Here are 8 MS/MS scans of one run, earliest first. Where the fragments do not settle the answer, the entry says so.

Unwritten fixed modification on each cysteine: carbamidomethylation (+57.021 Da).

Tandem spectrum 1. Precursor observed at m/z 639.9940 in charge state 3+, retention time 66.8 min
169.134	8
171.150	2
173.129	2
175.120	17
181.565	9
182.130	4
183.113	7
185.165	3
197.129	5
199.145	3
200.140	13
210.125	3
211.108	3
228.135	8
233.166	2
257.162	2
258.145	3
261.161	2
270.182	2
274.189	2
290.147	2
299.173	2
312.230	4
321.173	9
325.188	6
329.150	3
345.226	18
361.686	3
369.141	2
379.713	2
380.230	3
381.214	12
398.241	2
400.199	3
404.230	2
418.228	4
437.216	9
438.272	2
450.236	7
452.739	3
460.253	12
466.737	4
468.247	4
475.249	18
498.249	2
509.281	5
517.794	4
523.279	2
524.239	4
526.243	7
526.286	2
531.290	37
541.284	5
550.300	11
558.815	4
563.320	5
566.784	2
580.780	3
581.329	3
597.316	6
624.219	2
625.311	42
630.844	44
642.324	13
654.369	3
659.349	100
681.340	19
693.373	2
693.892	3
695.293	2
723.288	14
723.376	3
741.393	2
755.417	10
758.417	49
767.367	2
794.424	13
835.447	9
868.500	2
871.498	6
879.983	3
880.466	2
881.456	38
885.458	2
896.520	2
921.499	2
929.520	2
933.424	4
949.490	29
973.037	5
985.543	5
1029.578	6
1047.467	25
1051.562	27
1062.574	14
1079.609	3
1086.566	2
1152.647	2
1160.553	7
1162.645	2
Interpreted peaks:
169.134	internal VP-CO
175.120	y1
197.129	internal VP
200.140	internal LN-CO
228.135	internal LN
257.162	y2-NH3
274.189	y2
299.173	internal VQA
321.173	y6-H2O++
325.188	internal PLN
345.226	y3
361.686	b7-H3PO4++
379.713	y7++
400.199	internal VYH
418.228	b8-H3PO4++
438.272	internal PLNI
460.253	y4
475.249	b9-H3PO4++
524.239	b9++
526.243	b5-H3PO4
531.290	y5
580.780	b10++
581.329	b11-H3PO4++
624.219	b5
625.311	b6-H3PO4
642.324	y6-NH3
659.349	y6
695.293	a6
723.288	b6
741.393	y7-NH3
758.417	y7
835.447	b8-H3PO4
871.498	y8
933.424	b8
949.490	b9-H3PO4
985.543	y9
1047.467	b9
1062.574	b10-H3PO4
1160.553	b10
Top hit: GS[+79.9663]VYHVPLNIVQADAVR (very likely, 90%)
Monoisotopic mass: 1916.9510 Da | Mass error: +4.8 ppm | Organism: Saccharomyces cerevisiae

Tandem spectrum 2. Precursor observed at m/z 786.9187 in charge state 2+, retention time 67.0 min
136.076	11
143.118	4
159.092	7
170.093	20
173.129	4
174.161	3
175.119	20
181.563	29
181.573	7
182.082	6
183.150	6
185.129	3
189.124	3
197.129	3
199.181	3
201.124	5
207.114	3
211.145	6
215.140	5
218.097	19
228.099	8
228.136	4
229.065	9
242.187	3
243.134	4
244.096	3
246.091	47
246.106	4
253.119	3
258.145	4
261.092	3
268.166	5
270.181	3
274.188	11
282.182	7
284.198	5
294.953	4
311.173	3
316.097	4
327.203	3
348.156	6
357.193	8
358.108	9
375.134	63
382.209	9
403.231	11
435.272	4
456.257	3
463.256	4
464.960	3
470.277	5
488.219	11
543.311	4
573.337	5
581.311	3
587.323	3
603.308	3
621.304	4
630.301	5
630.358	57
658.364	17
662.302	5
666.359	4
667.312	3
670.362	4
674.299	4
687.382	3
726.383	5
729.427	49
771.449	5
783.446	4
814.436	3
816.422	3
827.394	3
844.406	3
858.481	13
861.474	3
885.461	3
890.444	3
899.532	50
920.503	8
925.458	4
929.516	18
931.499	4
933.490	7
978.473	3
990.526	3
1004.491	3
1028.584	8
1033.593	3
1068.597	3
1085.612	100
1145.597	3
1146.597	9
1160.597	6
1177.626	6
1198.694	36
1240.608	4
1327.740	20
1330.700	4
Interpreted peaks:
143.118	imm(K(ac))
159.092	imm(W)
175.119	y1
215.140	internal EI-CO
218.097	a2
228.136	internal GK[+42.0106]
229.065	b2-NH3
242.187	internal K[+42.0106]V-CO
243.134	internal EI
246.091	b2
261.092	internal ME
270.181	internal K[+42.0106]V
274.188	y2
327.203	internal K[+42.0106]VG
357.193	internal WK[+42.0106]
358.108	b3-NH3
375.134	b3
403.231	y3
470.277	internal IWK[+42.0106]
488.219	b4
543.311	y8++
573.337	y4
630.358	y5
674.299	b5
729.427	y6
844.406	b6
899.532	y7
925.458	b7-H2O
1085.612	y8
1198.694	y9
1327.740	y10
Top hit: NMEIWK[+42.0106]VGK[+42.0106]EVR (very likely, 90%)
Monoisotopic mass: 1571.8130 Da | Mass error: +6.3 ppm | Organism: Saccharomyces cerevisiae

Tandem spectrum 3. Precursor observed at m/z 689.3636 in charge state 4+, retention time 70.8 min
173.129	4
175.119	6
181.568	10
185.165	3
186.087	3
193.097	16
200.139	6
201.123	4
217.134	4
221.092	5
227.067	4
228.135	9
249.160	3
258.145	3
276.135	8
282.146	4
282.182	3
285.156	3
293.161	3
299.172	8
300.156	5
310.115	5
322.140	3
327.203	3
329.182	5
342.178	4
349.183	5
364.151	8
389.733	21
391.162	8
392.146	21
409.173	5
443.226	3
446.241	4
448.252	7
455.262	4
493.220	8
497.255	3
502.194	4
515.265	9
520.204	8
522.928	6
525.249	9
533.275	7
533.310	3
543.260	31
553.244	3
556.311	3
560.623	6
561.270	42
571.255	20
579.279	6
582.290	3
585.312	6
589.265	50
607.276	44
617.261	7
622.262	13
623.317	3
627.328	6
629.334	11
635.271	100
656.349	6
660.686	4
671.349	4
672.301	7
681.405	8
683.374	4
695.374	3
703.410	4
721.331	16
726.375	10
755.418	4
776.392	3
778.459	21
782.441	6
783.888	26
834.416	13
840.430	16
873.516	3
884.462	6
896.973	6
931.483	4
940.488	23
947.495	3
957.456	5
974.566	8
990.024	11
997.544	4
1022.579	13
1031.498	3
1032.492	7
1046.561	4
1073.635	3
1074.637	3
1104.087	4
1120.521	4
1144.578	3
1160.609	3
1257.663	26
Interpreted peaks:
175.119	y1
193.097	a2
221.092	b2
282.146	internal EVA-H2O
293.161	y5++
300.156	internal EVA
310.115	internal N[+0.9840]GH
322.140	b3
327.203	internal NLV
329.182	internal TGK[+42.0106]
342.178	internal GK[+42.0106]N
349.183	y3
443.226	internal TGK[+42.0106]N
448.252	y4
455.262	internal GK[+42.0106]NL
522.928	y14+++
560.623	y15+++
585.312	y5
627.328	y17+++
629.334	y11++
656.349	y6
726.375	y13++
755.418	y7
776.392	b7
783.888	y14++
840.430	y15++
884.462	y8
896.973	y16++
931.483	y17-H2O++
940.488	y17++
990.024	y18++
997.544	y9
1046.561	y19++
1160.609	y10
1257.663	y11
Top hit: GYTGK[+42.0106]NLVSLIN[+0.9840]GHPYLEVAHVSSR (very likely, 90%)
Monoisotopic mass: 2753.4137 Da | Mass error: +4.2 ppm | Organism: Saccharomyces cerevisiae

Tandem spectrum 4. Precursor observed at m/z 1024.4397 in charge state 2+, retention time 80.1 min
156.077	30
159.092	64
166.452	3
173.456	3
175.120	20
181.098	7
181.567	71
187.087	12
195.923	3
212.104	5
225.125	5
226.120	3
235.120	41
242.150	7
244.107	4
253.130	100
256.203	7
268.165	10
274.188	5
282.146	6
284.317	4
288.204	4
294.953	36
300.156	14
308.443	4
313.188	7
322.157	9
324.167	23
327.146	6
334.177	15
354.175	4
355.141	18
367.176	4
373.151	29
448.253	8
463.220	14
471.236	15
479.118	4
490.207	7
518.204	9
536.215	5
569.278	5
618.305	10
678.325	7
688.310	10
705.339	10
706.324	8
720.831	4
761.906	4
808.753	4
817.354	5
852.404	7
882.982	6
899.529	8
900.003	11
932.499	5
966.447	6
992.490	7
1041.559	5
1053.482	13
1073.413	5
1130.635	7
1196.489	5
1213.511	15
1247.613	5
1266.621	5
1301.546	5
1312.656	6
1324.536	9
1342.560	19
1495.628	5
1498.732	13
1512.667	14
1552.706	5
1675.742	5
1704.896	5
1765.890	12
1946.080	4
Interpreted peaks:
156.077	y1
159.092	imm(W)
235.120	y2-H2O
244.107	internal GW
253.130	y2
282.146	internal K[+42.0106]E-H2O
300.156	internal K[+42.0106]E
324.167	y3
334.177	internal YK[+42.0106]
355.141	b3-H2O
373.151	b3
463.220	internal YK[+42.0106]E
471.236	y4
518.204	b4-H2O
536.215	b4
618.305	y5
678.325	a5
688.310	b5-H2O
705.339	y6
706.324	b5
817.354	b6-H2O
852.404	y7
966.447	y8
1053.482	y9
1213.511	y10
1324.536	y11-H2O
1342.560	y11
1495.628	y12-NH3
1512.667	y12
Top hit: EGWYK[+42.0106]ECSNFSFFAPH (near certain, 99%)
Monoisotopic mass: 2046.8570 Da | Mass error: +3.8 ppm | Organism: Saccharomyces cerevisiae | Termini: one end was not made by the enzyme

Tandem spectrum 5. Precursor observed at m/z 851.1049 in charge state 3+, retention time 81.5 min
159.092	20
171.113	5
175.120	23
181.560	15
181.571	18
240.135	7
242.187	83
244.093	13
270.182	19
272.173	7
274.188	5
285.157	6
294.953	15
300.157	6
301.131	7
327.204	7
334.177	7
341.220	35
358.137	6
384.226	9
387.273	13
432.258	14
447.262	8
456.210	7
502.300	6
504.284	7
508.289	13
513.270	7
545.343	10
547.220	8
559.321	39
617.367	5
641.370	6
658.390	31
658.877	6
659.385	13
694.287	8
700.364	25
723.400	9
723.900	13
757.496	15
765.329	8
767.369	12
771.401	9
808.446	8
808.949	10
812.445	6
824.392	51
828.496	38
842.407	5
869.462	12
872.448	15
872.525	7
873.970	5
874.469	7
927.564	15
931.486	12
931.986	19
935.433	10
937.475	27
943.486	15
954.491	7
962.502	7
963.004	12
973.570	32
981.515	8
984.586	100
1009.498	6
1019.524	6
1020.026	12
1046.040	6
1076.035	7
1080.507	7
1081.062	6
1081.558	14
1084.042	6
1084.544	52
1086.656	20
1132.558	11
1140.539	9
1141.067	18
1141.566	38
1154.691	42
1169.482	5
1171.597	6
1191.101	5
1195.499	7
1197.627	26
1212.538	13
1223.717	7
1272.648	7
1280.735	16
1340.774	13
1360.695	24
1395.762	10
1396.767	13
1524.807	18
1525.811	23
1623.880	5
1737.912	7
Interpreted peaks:
159.092	imm(W)
175.120	y1
242.187	a2
270.182	b2
358.137	internal NEN
384.226	b3
432.258	y4
513.270	b4
545.343	y5
757.496	y7
812.445	y15++
869.462	y16++
872.525	y8
962.502	y17++
963.004	y17++ isotope
973.570	y9
1019.524	y18++
1020.026	y18++ isotope
1084.042	y19++
1084.544	y19++ isotope
1086.656	y10
1132.558	y20-NH3++
1141.067	y20++
1141.566	y20++ isotope
1223.717	y11
1280.735	y12
1395.762	y13
1396.767	y13 isotope
1524.807	y14
1525.811	y14 isotope
1623.880	y15
1737.912	y16
Top hit: K[+42.0106]VNENWNVEDGHITDVLLGSLR selected as M+1 (very likely, 90%); alternatively K[+42.0106]VNEN[+0.9840]WNVEDGHITDVLLGSLR (long shot, 10%)
Deamidation and a 13C precursor both add about 1 Da.
Monoisotopic mass: 2549.2874 Da | Organism: Saccharomyces cerevisiae

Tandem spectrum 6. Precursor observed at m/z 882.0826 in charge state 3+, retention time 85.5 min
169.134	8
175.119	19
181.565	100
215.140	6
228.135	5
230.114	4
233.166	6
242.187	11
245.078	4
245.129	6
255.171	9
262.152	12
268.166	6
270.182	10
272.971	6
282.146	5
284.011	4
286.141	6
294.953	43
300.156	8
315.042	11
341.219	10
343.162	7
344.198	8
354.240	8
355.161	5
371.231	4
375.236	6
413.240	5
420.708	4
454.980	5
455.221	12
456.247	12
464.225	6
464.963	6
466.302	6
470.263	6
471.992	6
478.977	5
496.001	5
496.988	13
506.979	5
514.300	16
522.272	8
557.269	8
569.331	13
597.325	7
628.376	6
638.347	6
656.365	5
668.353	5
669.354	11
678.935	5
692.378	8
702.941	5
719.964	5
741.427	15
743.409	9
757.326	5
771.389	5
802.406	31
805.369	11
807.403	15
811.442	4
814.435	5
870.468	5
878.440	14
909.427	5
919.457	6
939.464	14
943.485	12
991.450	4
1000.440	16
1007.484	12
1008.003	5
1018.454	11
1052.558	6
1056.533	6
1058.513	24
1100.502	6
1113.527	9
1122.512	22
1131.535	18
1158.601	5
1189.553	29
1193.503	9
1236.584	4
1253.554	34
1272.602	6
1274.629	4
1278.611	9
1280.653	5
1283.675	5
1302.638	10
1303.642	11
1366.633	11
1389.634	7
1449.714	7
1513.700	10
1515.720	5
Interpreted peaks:
175.119	y1
242.187	a2
262.152	y2
270.182	b2
286.141	internal VAD
300.156	internal ADL
341.219	b3
375.236	y3
456.247	b4
522.272	y4
557.269	b10-H2O++
569.331	b5
628.376	y5-CH4SO
638.347	b6-H2O
656.365	b6
692.378	y5
743.409	y6-CH4SO
771.389	b7
807.403	y6
878.440	y7
943.485	y8-CH4SO
1000.440	b9-H2O
1007.484	y8
1018.454	b9
1058.513	y9-CH4SO
1113.527	b10-H2O
1122.512	y9
1131.535	b10
1189.553	y10-CH4SO
1253.554	y10
1278.611	b11
1302.638	y11-CH4SO
1303.642	y11-CH4SO isotope
1366.633	y11
1449.714	y12-CH4SO
1513.700	y12
Top hit: K[+42.0106]VADLSDCSLFIMDEADK[+42.0106]M[+15.9949]LSR (very likely, 85%)
Monoisotopic mass: 2643.2230 Da | Mass error: +1.1 ppm | Organism: Saccharomyces cerevisiae

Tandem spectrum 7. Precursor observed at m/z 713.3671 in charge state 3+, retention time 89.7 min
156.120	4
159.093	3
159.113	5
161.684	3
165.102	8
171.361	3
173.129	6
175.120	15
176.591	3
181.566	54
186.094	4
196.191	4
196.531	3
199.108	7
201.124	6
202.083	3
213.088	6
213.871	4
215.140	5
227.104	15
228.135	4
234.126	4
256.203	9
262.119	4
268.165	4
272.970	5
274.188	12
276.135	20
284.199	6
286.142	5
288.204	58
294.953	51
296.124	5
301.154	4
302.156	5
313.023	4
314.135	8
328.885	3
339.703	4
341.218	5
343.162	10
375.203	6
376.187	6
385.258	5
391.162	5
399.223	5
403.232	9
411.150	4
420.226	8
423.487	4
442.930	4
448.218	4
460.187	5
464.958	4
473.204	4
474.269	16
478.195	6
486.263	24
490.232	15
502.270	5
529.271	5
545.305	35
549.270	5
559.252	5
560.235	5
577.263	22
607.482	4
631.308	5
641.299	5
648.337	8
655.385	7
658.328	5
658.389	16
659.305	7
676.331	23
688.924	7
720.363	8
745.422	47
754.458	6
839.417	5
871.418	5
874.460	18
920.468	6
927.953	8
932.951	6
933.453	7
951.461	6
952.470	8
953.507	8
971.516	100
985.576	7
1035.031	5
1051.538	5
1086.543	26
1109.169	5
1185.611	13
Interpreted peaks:
159.113	a2
173.129	internal SL-CO
175.120	y1
199.108	internal PE-CO
201.124	internal SL
202.083	internal SN
213.088	internal DP
227.104	internal PE
228.135	internal QV
234.126	internal NF-CO
262.119	internal NF
276.135	internal FQ
288.204	y2
296.124	internal PES-H2O
301.154	b3
314.135	internal PES
343.162	internal QVD
375.203	internal VFQ
376.187	internal FEV
391.162	internal NFE
403.232	y3
420.226	a4
448.218	b4
474.269	y4
478.195	internal SNFE
486.263	y9++
490.232	internal NFEV
545.305	y5
549.270	a5
559.252	b5-H2O
560.235	b5-NH3
577.263	b5
648.337	y12-H2O++
658.328	b6-H2O
658.389	y6
659.305	b6-NH3
676.331	b6
745.422	y7
874.460	y8
933.453	b8-H2O
951.461	b8
952.470	b8 isotope
953.507	y9-H2O
971.516	y9
1086.543	y10
1185.611	y11
Top hit: VSNFEVFQVDPESLAADLR selected as M+2 (near certain, 99%)
Monoisotopic mass: 2135.0535 Da | Organism: Saccharomyces cerevisiae

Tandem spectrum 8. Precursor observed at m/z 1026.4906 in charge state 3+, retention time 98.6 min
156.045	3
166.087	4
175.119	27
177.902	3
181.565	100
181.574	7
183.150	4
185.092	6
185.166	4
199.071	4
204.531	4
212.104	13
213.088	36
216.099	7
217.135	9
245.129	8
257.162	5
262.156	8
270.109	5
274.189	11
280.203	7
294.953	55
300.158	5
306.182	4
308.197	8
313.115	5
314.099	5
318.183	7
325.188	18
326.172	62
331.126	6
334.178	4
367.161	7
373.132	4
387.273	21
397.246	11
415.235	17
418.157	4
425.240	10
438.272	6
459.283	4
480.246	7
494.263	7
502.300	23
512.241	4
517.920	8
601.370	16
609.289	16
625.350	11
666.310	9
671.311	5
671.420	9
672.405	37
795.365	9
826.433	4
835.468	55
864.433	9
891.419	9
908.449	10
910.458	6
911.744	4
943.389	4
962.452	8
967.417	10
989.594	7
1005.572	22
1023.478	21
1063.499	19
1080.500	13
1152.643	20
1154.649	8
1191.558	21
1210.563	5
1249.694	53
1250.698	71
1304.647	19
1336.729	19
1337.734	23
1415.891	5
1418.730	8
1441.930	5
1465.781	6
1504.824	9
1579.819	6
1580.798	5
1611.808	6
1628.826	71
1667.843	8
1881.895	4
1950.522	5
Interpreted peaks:
175.119	y1
257.162	y2-NH3
270.109	b3
274.189	y2
300.158	internal IGE
308.197	internal PPI
313.115	internal DSQ-H2O
331.126	internal DSQ
334.178	internal YAV
367.161	b4
387.273	y3
415.235	internal PFK[+42.0106]
418.157	internal DSQS
480.246	b5
494.263	internal PPIGE
502.300	y4
601.370	y5
609.289	internal PPIGED
625.350	y10++
666.310	b7
672.405	y6
835.468	y7
967.417	b9
1005.572	y8
1080.500	b10
1152.643	y9
1249.694	y10
1250.698	y10 isotope
1336.729	y11
1337.734	y11 isotope
1465.781	y12
1580.798	y13
1667.843	y14
Top hit: GDPPIGEDWLDSQSN[+0.9840]ESPFK[+42.0106]YAVDLVR (likely, 80%); alternatively GDPPIGEDWLDSQSNESPFK[+42.0106]YAVDLVR selected as M+1 (long shot, 5%)
Deamidation and a 13C precursor both add about 1 Da.
Organism: Saccharomyces cerevisiae

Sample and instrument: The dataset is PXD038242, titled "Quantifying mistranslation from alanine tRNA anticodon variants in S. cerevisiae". Derived from Saccharomyces cerevisiae. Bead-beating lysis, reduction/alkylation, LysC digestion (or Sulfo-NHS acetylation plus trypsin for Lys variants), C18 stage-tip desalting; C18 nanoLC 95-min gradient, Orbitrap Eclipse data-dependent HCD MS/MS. Recorded for this sample: material: cells; medium: medium lacking leucine and uracil. Proteins were subjected to digestion with trypsin. Mass spectrometer Orbitrap Eclipse, fragmentation HCD.